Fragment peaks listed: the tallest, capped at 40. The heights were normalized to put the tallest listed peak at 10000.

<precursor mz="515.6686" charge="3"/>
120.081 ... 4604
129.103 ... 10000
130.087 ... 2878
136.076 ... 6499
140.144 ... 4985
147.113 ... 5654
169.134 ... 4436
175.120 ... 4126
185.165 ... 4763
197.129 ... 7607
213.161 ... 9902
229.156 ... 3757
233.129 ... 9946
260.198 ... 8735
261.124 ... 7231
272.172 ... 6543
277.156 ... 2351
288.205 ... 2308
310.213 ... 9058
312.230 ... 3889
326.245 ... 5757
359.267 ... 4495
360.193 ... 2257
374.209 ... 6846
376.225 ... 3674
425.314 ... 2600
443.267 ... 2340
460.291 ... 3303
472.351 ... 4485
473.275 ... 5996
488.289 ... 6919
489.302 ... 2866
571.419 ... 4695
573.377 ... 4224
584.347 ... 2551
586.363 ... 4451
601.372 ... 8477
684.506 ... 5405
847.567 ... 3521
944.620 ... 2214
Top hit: KYPVLPYLVLVLK (0.99)
Share of listed intensity explained: 62%
Backbone bonds with an ion: 9 of 12
Protein's organism: Homo sapiens
Residues whose order the peaks leave open: K1-V4
Peaks accounted for: 129.103 -> y1-H2O | 130.087 -> y1-NH3 | 136.076 -> immonium Y | 147.113 -> y1 | 260.198 -> y2 | 310.213 -> internal PVL | 312.230 -> internal VLV | 326.245 -> internal LVL | 359.267 -> y3 | 360.193 -> internal YPV | 374.209 -> internal LPY | 376.225 -> internal YLV | 425.314 -> internal LVLV | 460.291 -> a4 | 472.351 -> y4 | 473.275 -> internal YPVL | 488.289 -> b4 | 571.419 -> y5 | 573.377 -> a5 | 584.347 -> b5-NH3 | 586.363 -> internal PYLVL | 601.372 -> b5 | 684.506 -> y6 | 847.567 -> y7 | 944.620 -> y8

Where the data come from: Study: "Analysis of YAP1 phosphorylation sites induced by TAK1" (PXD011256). The sample was obtained from Homo sapiens. Experimental condition: strain: HEK293T; material: cells; genotype: Flag-YAP with HA-TAK1 overexpression; extract: anti-Flag immunoprecipitate (YAP). The peptides come from proteins digested with trypsin. The peptide ions were fragmented by HCD; the mass spectrometer was LTQ Orbitrap Elite.